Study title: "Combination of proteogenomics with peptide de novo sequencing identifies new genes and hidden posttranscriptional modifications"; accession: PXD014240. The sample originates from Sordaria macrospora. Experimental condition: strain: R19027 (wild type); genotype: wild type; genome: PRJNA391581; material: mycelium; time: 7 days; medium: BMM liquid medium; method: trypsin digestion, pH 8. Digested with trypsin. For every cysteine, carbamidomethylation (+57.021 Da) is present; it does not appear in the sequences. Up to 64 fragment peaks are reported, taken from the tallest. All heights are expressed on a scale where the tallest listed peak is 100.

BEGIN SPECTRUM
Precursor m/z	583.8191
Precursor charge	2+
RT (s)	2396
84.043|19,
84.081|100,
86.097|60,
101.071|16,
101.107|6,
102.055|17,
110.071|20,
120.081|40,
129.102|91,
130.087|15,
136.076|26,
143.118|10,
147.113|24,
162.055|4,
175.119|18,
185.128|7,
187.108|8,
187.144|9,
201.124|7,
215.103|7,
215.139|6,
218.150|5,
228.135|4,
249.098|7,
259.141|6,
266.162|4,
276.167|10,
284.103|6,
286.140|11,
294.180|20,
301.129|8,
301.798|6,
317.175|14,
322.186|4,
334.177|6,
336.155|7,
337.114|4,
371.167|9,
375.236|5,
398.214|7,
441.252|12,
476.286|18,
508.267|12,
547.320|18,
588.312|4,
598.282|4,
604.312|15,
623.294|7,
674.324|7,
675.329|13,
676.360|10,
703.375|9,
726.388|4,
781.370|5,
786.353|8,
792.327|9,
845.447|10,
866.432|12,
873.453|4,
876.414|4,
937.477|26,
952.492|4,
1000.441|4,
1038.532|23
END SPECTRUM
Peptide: KTAYVYFFK
ID confidence: 0.99
Could also be: n/a
Elemental formula: C60H83N11O13
Precursor mass error: +5.5 ppm
Share of listed intensity explained: 49%
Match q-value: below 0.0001
From protein: Ubiquitin carboxyl-terminal hydrolase (SMACR_09023, A0A8S8ZXH7)
Organism: Sordaria macrospora
Measured neutral mass: 1165.624 Da
Stretches of unproven order: none
Explained peaks: 84.081 imm(K-NH3), 101.107 a1, 120.081 imm(F), 129.102 y1-H2O, 130.087 y1-NH3, 136.076 imm(Y), 147.113 y1, 294.180 y2, 334.177 int. AYV, 336.155 int. TAY, 441.252 y3, 604.312 y4, 703.375 y5, 726.388 b6, 866.432 y6, 873.453 b7, 937.477 y7, 1038.532 y8